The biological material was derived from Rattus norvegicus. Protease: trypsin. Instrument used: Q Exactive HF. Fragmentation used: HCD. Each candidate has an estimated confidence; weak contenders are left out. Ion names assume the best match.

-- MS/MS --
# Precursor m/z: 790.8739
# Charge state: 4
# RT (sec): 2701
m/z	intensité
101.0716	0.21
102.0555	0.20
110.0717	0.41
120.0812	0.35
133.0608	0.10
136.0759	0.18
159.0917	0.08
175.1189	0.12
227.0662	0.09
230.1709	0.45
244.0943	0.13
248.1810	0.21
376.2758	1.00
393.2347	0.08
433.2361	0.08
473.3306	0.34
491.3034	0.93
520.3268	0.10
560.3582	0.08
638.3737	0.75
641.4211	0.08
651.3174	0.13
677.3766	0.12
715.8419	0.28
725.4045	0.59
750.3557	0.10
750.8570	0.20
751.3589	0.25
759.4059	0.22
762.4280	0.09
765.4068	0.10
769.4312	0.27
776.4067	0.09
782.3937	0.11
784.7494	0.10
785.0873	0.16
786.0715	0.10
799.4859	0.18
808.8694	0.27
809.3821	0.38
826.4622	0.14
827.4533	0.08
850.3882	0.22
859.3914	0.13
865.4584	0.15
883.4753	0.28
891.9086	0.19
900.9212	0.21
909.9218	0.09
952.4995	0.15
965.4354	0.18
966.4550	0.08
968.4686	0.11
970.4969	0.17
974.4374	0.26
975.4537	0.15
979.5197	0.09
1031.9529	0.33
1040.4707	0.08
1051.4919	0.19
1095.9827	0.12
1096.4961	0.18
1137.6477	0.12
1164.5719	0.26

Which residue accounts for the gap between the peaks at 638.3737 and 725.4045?
The residue mass of serine (S) is 87.0320, which matches the gap of 87.0308.

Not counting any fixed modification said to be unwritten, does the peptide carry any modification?
Yes, the peptide bears a TMT 6/10/11-plex tag on the N-terminus and a TMT 6/10/11-plex tag on K23.

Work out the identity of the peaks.
y1 (376.2758) | y2 (491.3034) | y3 (638.3737) | y4 (725.4045) | y5 (826.4622) | y6 (883.4753) | y7 (970.4969) | b4 (809.3821) | b6 (1051.4919) | b7 (1164.5719) | b8^2 (651.3174) | b9^2 (715.8419) | b10^2 (751.3589) | b11^2 (808.8694) | b12^2 (859.3914) | b13^2 (909.9218) | b14^2 (974.4374) | b15^2 (1031.9529) | b16^2 (1095.9827) | y6-H2O (865.4584) | y6-H2O^2 (433.2361) | y7-H2O (952.4995) | b12-H2O^2 (850.3882) | b13-H2O^2 (900.9212) | b14-H2O^2 (965.4354) | int(DQ) (244.0943) | immonium Q (101.0716) | immonium E (102.0555) | immonium H (110.0717) | immonium F (120.0812) | immonium W (159.0917) | cleaved tag (230.1709)

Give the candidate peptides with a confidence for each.
(tmt)-MWFDNQIHEADTTEDQSGTSFDK(tmt)
Posterior probability: 99%
Alternative assignments: none